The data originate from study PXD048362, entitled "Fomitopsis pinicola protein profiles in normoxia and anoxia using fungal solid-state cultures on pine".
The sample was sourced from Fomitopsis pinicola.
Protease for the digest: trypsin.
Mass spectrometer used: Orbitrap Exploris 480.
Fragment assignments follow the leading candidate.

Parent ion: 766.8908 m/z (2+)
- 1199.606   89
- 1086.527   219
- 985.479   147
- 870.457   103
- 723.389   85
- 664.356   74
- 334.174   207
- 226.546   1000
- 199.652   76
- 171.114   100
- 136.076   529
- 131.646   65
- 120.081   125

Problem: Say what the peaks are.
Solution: 136.076: Imm-Y, 1086.527: y9, 334.174: b3, 985.479: y8, 120.081: Imm-F, 870.457: y7, 171.114: b2, 1199.606: y10, 723.389: y6

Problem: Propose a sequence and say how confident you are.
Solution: {"VAYLTDFVNFTSR": "near certain"}

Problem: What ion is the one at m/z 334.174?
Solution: It is b3 at m/z 334.174: the first 3 residues (VAY), charge 1+.

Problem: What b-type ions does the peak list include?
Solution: b2 and b3.

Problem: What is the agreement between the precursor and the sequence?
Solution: The m/z calculates to 766.8908, so the error is 0.0 ppm.

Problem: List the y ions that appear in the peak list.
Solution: y6, y7, y8, y9 and y10.